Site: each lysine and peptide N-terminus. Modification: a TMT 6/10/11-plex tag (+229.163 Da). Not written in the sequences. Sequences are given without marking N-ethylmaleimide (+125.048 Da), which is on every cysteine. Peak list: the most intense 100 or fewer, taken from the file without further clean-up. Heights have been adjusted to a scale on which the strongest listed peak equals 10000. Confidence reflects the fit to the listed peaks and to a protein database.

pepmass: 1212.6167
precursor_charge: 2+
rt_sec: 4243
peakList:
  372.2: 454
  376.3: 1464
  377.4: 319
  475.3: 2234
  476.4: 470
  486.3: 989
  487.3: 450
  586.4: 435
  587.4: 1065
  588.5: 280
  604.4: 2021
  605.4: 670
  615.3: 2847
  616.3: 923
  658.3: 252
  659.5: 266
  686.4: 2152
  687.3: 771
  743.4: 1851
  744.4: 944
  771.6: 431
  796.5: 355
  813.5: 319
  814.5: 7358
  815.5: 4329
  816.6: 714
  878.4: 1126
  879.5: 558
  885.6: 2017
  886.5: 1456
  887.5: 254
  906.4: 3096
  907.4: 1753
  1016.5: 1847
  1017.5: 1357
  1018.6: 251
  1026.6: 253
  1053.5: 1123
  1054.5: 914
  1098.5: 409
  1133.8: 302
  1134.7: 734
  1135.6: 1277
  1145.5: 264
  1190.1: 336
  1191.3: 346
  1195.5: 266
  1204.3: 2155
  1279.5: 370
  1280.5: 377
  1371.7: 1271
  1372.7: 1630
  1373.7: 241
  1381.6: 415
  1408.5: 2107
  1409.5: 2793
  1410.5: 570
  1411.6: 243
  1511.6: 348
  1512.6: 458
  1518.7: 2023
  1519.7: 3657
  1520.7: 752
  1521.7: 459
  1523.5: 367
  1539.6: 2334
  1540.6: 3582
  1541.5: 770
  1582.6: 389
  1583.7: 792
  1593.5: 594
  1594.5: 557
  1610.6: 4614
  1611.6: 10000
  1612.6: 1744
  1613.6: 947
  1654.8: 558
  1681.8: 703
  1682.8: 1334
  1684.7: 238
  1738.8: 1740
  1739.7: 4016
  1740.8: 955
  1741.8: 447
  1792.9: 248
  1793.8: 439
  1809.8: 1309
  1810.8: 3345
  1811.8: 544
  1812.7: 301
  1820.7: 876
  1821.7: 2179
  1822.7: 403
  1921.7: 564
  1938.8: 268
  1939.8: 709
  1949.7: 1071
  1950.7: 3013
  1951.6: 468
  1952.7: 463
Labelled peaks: 814.5 [y5+]; 1610.6 [b13+]; 815.5 [y5+ 13C]; 906.4 [b7+]; 615.3 [b4+]; 1539.6 [b12+]; 475.3 [y2+]; 686.4 [b5+]; 1408.5 [b11+]; 1518.7 [y11+]; 604.4 [y3+]; 885.6 [y6+]; 743.4 [b6+]; 1016.5 [y7+]; 907.4 [b7+ 13C]; 1738.8 [y13+]; 376.3 [y1+]; 886.5 [y6+ 13C]; 1017.5 [y7+ 13C]; 1809.8 [y14+]; 1371.7 [y10+]; 878.4 [a7+]; 1053.5 [b8+]; 587.4 [a4+ or y3-NH3+]; 486.3 [b3+]; 744.4 [b6+ 13C]; 616.3 [b4+ 13C]; 1054.5 [b8+ 13C]; 1820.7 [b15+]; 687.3 [b5+ 13C]; 1681.8 [y12+]; 605.4 [y3+ 13C]; 476.4 [y2+ 13C]; 372.2 [b2+]; 586.4 [y3-H2O+]; 1279.5 [b10+]; 796.5 [y5-H2O+]; 1511.6 [a12+]; 377.4 [y1+ 13C]; 1145.5 [y8+]; 658.3 [a5+]
Assignment: AANEAGYFN(-nh3)EEMAPIEVK
Reliability: likely

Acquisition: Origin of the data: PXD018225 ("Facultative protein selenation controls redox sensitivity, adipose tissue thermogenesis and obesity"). Origin (species): Mus musculus. The peptides result from digestion with trypsin. The mass spectrometer used was LTQ Orbitrap Velos, with CID as the fragmentation method. Fragment tolerance: 0.5 m/z.